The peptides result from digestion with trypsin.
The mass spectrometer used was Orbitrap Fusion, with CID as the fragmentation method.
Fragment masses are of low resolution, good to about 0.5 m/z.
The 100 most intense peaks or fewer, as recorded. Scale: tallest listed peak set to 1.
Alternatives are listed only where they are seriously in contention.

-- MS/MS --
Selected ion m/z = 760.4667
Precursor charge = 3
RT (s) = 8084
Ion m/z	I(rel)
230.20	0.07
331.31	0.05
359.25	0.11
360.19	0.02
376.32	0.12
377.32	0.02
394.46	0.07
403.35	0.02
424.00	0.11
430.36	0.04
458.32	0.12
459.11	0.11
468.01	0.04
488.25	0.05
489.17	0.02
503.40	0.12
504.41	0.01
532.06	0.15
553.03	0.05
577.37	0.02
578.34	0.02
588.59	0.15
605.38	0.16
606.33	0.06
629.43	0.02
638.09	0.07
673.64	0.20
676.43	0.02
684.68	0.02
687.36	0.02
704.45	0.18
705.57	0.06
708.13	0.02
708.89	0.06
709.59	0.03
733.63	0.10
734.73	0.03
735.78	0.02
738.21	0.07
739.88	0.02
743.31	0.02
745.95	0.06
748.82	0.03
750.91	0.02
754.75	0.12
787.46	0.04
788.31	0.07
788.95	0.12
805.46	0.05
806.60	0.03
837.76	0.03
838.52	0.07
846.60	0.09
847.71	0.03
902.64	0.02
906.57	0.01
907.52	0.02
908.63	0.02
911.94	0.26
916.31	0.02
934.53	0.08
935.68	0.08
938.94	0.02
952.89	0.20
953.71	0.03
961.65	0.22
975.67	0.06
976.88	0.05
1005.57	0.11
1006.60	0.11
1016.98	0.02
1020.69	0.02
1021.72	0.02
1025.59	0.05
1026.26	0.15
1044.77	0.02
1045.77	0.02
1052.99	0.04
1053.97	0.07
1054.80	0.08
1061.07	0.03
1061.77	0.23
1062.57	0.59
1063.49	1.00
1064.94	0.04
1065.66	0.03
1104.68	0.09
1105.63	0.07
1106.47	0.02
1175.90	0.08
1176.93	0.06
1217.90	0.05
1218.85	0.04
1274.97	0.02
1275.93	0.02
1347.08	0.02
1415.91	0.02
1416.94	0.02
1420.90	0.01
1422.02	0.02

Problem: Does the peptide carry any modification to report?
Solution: Yes, the peptide has a TMT 6/10/11-plex tag on the N-terminus, a TMT 6/10/11-plex tag on K13 and a TMT 6/10/11-plex tag on K14.

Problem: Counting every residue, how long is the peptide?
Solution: The peptide is 14 residues long.

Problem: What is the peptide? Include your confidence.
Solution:
  (+229.16)-EVFVTEAVLSELK(+229.16)K(+229.16) [high]

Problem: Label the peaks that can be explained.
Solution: a1 331.31, b1 359.25, b1 M+1 360.19, y1 376.32, y1 M+1 377.32, y3^2 424.00, a2 430.36, b2 458.32, b7^2 503.40, y5^2 532.06, y6^2 588.59, b3 605.38, b3 M+1 606.33, y7^2 638.09, y8^2 673.64, b4 704.45, b4 M+1 705.57, y2 733.63, y2 M+1 734.73, y9^2 738.21, prec-18^3 754.75, b5-18 787.46, y10^2 788.95, b5 805.46, b5 M+1 806.60, y3 846.60, y3 M+1 847.71, y12^2 911.94, b6 934.53, b13^2 952.89, y4 975.67, b7 1005.57, y5 1062.57, b8 1104.68, b8 M+1 1105.63, y6 1175.90, y6 M+1 1176.93, y7 1274.97, y7 M+1 1275.93